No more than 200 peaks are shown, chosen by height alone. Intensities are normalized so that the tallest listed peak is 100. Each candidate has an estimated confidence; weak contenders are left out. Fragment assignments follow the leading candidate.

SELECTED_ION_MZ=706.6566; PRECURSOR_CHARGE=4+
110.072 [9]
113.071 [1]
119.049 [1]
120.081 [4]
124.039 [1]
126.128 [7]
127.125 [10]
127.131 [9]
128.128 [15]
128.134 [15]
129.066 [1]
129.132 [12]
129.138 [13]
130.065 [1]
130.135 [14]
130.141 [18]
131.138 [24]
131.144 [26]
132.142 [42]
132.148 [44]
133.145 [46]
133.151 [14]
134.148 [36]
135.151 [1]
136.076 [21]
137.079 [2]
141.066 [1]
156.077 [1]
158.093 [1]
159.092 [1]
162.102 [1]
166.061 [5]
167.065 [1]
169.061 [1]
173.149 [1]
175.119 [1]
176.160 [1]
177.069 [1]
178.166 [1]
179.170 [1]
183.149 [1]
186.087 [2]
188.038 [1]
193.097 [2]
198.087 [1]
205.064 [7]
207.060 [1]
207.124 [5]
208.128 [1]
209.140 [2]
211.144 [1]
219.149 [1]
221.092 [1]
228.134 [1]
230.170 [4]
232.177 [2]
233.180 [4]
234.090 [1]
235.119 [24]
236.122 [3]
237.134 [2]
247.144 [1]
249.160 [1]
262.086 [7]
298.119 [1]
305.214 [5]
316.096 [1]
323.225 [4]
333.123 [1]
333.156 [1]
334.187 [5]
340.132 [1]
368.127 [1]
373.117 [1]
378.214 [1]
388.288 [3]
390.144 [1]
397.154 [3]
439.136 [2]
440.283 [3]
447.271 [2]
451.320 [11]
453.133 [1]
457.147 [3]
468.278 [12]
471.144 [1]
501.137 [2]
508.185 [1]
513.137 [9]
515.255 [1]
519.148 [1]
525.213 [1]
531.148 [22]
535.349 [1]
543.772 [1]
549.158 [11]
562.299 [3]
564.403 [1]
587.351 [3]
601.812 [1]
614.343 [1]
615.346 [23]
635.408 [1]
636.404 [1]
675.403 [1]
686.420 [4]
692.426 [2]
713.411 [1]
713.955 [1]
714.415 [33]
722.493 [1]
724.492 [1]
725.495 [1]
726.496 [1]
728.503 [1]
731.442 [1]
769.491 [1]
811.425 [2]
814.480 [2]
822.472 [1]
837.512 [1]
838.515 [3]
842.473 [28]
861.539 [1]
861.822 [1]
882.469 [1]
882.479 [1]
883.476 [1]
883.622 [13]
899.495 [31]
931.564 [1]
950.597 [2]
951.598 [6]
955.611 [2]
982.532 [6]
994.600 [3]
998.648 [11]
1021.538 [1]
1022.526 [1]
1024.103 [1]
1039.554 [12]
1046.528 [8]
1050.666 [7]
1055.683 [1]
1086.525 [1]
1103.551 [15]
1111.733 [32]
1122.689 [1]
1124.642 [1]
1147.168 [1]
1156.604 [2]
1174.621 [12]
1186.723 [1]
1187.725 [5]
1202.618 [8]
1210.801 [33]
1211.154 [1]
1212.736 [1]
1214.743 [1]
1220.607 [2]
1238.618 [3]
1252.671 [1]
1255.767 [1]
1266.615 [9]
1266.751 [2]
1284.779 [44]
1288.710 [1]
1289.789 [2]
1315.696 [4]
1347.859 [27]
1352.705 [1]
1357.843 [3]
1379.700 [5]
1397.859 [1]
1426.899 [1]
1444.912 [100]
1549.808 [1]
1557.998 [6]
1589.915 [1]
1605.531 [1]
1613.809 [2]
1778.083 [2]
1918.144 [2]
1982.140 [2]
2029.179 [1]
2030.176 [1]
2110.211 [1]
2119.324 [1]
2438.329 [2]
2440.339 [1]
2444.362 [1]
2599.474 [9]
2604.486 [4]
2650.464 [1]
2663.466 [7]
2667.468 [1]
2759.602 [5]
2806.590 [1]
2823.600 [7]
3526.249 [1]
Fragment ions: 451.320 = y1 +K[TMTpro] | 883.622 = y2 +K[TMTpro] | 998.648 = y3 +D | 1111.733 = y4 +L | 1210.801 = y5 +V | 1347.859 = y6 +H | 1444.912 = y7 +P | 1557.998 = y8 +I | 1778.083 = y10 +GY | 1982.140 = y12 +GM[Oxidation] | 2110.211 = y13 +Q | 468.278 = b1 +[TMTpro]-Y | 615.346 = b2 +F | 714.415 = b3 +V | 842.473 = b4 +Q | 899.495 = b5 +G | 1046.528 = b6 +M[Oxidation] | 1103.551 = b7 +G | 1266.615 = b8 +Y | 1379.700 = b9 +I | 1613.809 = b11 +PH | 1426.899 = y7-H2O | 713.955 = y7-H2O^2 | 1918.144 = y12-CH4SO | 882.469 = b5-NH3 | 982.532 = b6-CH4SO | 1039.554 = b7-CH4SO | 1086.525 = b7-NH3 | 1202.618 = b8-CH4SO | 1315.696 = b9-CH4SO | 1549.808 = b11-CH4SO | 440.283 = a1 | 587.351 = a2 | 686.420 = a3 | 814.480 = a4 | 1238.618 = a8 | 2823.600 = p | 158.093 = internal QG-CO | 177.069 = internal GM[Oxidation]-CO | 183.149 = internal IP-CO | 186.087 = internal QG | 193.097 = internal GY-CO | 205.064 = internal GM[Oxidation] | 207.124 = internal PH-CO | 209.140 = internal HV-CO | 211.144 = internal IP | 219.149 = internal FV-CO | 221.092 = internal GY | 228.134 = internal VQ | 235.119 = internal PH | 237.134 = internal HV | 247.144 = internal FV | 262.086 = internal GM[Oxidation]G | 333.123 = internal QGM[Oxidation] | 334.187 = internal PHV | 368.127 = internal M[Oxidation]GY | 390.144 = internal QGM[Oxidation]G | 447.271 = internal IPHV | 562.299 = internal PHVLD | 994.600 = internal PHVLDK[TMTpro] | 110.072 = imm(H) | 120.081 = imm(F) | 136.076 = imm(Y) | 305.214 = cleaved tag | 126.128 = reporter | 127.125 = reporter | 127.131 = reporter | 128.128 = reporter | 128.134 = reporter | 129.132 = reporter | 129.138 = reporter | 130.135 = reporter | 130.141 = reporter | 131.138 = reporter | 131.144 = reporter | 132.142 = reporter | 132.148 = reporter | 133.145 = reporter | 133.151 = reporter | 134.148 = reporter | 135.151 = reporter | 137.079 = imm(Y) isotope | 208.128 = internal PH-CO isotope | 236.122 = internal PH isotope | 883.476 = b5-NH3 isotope
ID: [TMTpro]-YFVQGM[Oxidation]GYIPHVLDK[TMTpro]K[TMTpro]
Confidence: 99%
Modifications: a TMTpro tag on the N-terminus, oxidation on M6, a TMTpro tag on K15 and a TMTpro tag on K16; Calculated mass: 2822.5975 Da; Explained intensity: 78%; Cleavages seen: 15 of 15; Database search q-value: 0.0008; Taxon: Python bivittatus; Residues the ladder does not order: none

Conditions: Species: Python bivittatus. Experimental condition: material: heart ventricle tissue; mixed: pooled feeding timepoints (TMT multiplex). Digestion enzyme: trypsin. Run on Q Exactive HF-X. Charge deconvolution was applied to those fragments whose charge was readable.